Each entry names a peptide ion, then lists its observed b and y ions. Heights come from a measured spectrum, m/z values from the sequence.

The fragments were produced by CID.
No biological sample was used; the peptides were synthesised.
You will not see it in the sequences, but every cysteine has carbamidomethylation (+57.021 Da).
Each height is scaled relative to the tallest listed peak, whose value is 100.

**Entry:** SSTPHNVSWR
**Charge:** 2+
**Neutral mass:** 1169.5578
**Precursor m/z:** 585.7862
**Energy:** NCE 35
      m/e   rel_int assignment
-----------------------------
  175.071         1        b2
  175.119         1        y1
  276.119         1        b3
  312.640         1      b6²⁺
  331.174         1      y5²⁺
  361.198         2        y2
  362.175         1      b7²⁺
  373.172         1        b4
  399.704        19      y6²⁺
  405.691         1      b8²⁺
  448.230       100        y3
  498.730        12      b9²⁺
  498.754        12      y8²⁺
  510.231         3        b5
  542.270         2      y9²⁺
  547.299         5        y4
  624.274         2        b6
  661.342        15        y5
  723.342         4        b7
  798.401         5        y6
  810.374         1        b8
  895.453        24        y7
  996.453         2        b9
  996.501         2        y8
 1083.533         1        y9

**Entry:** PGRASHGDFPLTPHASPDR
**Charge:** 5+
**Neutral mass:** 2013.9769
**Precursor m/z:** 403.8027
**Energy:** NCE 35
      m/e   rel_int assignment
-----------------------------
  155.081         1        b2
  156.095         1      b3²⁺
  175.119         2        y1
  194.103         2      y3²⁺
  202.775         1      b6³⁺
  221.782         1      b7³⁺
  228.114         1      y6³⁺
  235.130         1      b5²⁺
  237.619         1      y4²⁺
  260.125        16      b8³⁺
  260.465        16      y7³⁺
  273.138         1      y5²⁺
  290.146         1        y2
  294.147         3      y8³⁺
  303.659         3      b6²⁺
  309.147        13      b9³⁺
  311.183         1        b3
  332.170        12      b7²⁺
  341.498        44     b10³⁺
  341.667        44      y6²⁺
  364.193        26     y10³⁺
  379.193         4     b11³⁺
  382.220         2        b4
  387.199         7        y3
  389.683        56      b8²⁺
  390.193        56      y7²⁺
  412.876         6     b12³⁺
  413.216         6     y11³⁺
  440.717        30      y8²⁺
  445.226         1     b13³⁺
  451.558         1     y12³⁺
  463.217       100      b9²⁺
  469.252         1        b5
  470.565         1     y13³⁺
  474.231         3        y4
  490.913         1     b14³⁺
  497.259        16      y9²⁺
  511.744         9     b10²⁺
  514.592         1     b15³⁺
  516.251         1     y14³⁺
  543.602         1     b16³⁺
  545.786        16     y10²⁺
  568.286        15     b11²⁺
  568.941         4     y16³⁺
  606.311         1        b6
  614.296         1     b18³⁺
  618.810         1     b12²⁺
  619.320         3     y11²⁺
  620.975         1     y17³⁺
  663.332         1        b7
  667.336         1     b13²⁺
  682.327         1        y6
  705.344         1     y13²⁺
  771.384         1     b15²⁺
  778.359         1        b8
  779.379         1        y7
  817.390         1     y15²⁺
  880.427         1        y8
  925.427         1        b9
 1090.564         1       y10

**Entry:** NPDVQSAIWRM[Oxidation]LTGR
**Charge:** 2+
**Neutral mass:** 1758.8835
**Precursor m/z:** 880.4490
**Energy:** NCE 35
      m/e   rel_int assignment
-----------------------------
  327.130         1        b3
  333.188         2        y3
  426.198         3        b4
  446.272         2        y4
  468.248         1      y7²⁺
  554.257         4        b5
  560.308         1      y9²⁺
  584.299         1     b10²⁺
  593.308         3        y5
  603.824         2     y10²⁺
  641.289         2        b6
  657.817         1     b11²⁺
  667.854         2     y11²⁺
  712.326         4        b7
  714.359         2     b12²⁺
  717.388       100     y12²⁺
  749.409         4        y6
  774.901        57     y13²⁺
  793.393         2     b14²⁺
  823.428         5     y14²⁺
  825.410         6        b8
  935.488         1        y7
 1011.489         1        b9
 1048.572         1        y8
 1119.609         2        y9
 1167.591         6       b10
 1206.641         1       y10
 1314.626         1       b11
 1334.700         1       y11
 1427.710         1       b12
 1433.768         1       y12
 1528.758         1       b13
 1548.795         1       y13
 1585.779         3       b14